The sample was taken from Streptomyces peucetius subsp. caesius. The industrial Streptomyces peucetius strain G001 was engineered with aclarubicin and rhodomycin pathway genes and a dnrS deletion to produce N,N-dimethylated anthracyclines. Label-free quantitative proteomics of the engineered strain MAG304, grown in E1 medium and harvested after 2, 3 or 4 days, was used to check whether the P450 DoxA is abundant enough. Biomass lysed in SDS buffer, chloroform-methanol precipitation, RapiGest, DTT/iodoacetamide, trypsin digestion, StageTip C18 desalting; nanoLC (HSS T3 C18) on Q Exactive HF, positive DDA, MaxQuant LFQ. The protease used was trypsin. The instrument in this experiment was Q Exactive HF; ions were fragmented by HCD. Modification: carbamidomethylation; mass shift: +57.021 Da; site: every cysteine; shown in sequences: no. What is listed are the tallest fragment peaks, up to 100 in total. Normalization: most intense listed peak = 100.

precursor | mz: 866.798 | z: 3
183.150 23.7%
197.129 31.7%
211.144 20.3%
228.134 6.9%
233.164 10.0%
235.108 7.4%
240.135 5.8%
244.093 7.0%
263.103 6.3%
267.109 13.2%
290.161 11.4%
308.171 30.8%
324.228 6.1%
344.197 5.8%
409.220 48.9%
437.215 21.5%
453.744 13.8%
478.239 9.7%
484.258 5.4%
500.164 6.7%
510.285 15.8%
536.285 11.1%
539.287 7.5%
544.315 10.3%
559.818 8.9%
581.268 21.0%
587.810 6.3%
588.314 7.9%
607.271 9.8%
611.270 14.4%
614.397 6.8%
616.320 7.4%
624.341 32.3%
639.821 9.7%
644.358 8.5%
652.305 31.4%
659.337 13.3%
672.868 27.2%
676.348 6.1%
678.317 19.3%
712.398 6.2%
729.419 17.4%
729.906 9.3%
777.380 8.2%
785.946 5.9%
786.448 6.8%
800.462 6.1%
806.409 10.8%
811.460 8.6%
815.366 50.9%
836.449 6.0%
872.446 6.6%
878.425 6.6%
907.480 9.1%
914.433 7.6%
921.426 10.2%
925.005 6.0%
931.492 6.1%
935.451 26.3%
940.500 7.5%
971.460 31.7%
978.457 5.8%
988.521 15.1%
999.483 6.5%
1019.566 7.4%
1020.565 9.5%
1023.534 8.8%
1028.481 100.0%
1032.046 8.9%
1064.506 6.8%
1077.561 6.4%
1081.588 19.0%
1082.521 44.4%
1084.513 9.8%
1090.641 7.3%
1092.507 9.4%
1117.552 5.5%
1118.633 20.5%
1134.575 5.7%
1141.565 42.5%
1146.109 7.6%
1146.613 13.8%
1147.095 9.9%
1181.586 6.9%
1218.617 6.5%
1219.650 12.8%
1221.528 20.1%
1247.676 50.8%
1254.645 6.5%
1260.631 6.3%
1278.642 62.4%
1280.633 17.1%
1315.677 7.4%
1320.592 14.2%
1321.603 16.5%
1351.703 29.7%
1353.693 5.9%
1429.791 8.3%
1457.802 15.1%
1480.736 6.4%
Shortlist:
1) LGHEVVDRLVEPLLGGVYAGDAYR	near certain, 99%
Calculated monoisotopic mass: 2597.3602 Da | Explained intensity: 57% | Bonds covered: 17 of 23 | Stretches of unproven order: L1-H3, V6-D7, G20-D21, A22-R24
Ion assignments: internal PL-CO (183.150); internal PL (211.144); internal LGG (228.134); internal YA (235.108); internal AGD (244.093); internal HE (267.109); b3-H2O (290.161); b3 (308.171); internal PLL (324.228); y3 (409.220); b4 (437.215); b8^2 (453.744); b9^2 (510.285); b5 (536.285); b10^2 (559.818); y5 (581.268); b11^2 (624.341); y6 (652.305); b12^2 (672.868); y13^2 (676.348); b13^2 (729.419); b14^2 (785.946); b14^2 iso1 (786.448); y7 (815.366); y8 (914.433); y17^2 (925.005); y9 (971.460); b9 (1019.566); b9 iso1 (1020.565); y19-NH3^2 (1023.534); y10 (1028.481); y19^2 (1032.046); y20^2 (1081.588); a10 (1090.641); b10 (1118.633); y11 (1141.565); y21^2 (1146.109); y21^2 iso1 (1146.613); b11 (1247.676); y12 (1254.645); y13 (1351.703); b13 (1457.802); y14 (1480.736)
Looks chimeric with: KAGTSVDFDGNEVPVFGTVAEAMEK (3+, m/z 866.75): b7 (659.337); y6 (678.317); y7 (777.380); b8 (806.409); y8 (878.425); b9 (921.426); y9 (935.451); b10 (978.457); y10 (1082.521); y11 (1181.586); y12 (1278.642)